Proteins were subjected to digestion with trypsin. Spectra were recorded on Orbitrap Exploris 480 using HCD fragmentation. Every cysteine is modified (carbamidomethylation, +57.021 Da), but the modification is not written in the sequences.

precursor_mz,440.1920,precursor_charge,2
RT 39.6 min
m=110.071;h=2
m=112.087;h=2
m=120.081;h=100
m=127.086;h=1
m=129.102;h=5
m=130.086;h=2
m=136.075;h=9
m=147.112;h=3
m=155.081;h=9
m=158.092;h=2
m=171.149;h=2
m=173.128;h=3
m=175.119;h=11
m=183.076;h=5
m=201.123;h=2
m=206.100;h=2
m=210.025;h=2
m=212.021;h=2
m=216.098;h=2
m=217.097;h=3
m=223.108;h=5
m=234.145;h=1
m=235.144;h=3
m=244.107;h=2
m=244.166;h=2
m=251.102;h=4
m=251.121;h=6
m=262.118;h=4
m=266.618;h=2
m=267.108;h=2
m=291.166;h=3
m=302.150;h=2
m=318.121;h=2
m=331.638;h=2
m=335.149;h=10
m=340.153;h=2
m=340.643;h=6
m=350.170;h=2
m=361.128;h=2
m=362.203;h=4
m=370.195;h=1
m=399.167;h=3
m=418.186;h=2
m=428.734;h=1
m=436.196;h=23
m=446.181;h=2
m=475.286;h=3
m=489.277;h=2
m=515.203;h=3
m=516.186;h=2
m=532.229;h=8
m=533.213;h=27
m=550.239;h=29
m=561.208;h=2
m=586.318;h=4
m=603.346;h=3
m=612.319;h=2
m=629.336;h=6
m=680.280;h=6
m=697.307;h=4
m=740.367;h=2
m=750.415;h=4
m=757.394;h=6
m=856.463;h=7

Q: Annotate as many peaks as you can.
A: 175.12 is y1+; 335.15 is y2+; 436.20 is y3+; 550.24 is y4+; 697.31 is y5+; 183.08 is b2+; 158.09 is y1-NH3+; 318.12 is y2-NH3+; 418.19 is y3-H2O+; 532.23 is y4-H2O+; 533.21 is y4-NH3+; 266.62 is y4-H2O++; 267.11 is y4-NH3++; 680.28 is y5-NH3+; 340.15 is y5-H2O++; 340.64 is y5-NH3++; 155.08 is a2+; 302.15 is a3+; 216.10 is int. NT; 262.12 is int. FN; 112.09 is imm(R-NH3); 120.08 is imm(F)

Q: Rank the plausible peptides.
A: (-17.03)-QAFNTCR
Match confidence: 0.99

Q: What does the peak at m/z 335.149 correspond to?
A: At m/z 335.149 the ion is y2+, which denotes the last 2 residues (CR), charge 1+.

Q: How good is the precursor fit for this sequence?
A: The computed m/z is 440.1925; the error is therefore -1.2 ppm.